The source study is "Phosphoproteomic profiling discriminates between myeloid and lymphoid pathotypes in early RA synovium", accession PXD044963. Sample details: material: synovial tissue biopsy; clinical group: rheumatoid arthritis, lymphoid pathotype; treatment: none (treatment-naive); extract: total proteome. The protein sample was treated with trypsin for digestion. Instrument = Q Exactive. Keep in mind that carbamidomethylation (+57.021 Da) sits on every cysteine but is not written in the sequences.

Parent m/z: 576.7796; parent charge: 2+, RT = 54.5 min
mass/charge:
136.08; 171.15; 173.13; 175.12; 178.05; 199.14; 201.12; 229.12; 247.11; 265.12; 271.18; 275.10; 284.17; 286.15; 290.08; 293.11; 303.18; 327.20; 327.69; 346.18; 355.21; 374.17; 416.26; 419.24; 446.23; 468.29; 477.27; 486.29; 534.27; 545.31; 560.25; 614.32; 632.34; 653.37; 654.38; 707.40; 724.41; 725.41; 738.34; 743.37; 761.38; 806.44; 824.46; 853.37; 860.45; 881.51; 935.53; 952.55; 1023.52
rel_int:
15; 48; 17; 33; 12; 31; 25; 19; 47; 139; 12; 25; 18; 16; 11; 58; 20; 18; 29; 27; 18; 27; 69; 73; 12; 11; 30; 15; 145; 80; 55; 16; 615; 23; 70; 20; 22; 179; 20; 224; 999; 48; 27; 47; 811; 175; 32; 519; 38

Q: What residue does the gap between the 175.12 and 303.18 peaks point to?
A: Observed difference: 128.06. Matching residue: glutamine (Q). Residue mass: 128.06.

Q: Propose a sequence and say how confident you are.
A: EYVESQ(deam)LQR [99%]

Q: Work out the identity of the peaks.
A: Y immonium (136.08), y1 (175.12), int VE-CO (201.12), int VE (229.12), a2 (265.12), b2-H2O (275.10), y2-NH3 (286.15), b2 (293.11), y2 (303.18), b3-H2O (374.17), y3 (416.26), y4 (545.31), y5-H2O (614.32), y5 (632.34), y6-H2O (743.37), y6 (761.38), y7 (860.45), y8 (1023.52)

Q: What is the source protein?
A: Thioredoxin domain-containing protein 5 (TXNDC5, Q8NBS9), residues 288 to 296.

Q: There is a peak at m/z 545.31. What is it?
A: The m/z 545.31 peak is y4, meaning the last 4 residues (QLQR), charge 1+.

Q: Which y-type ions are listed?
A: y1, y2, y3, y4, y5, y6, y7 and y8.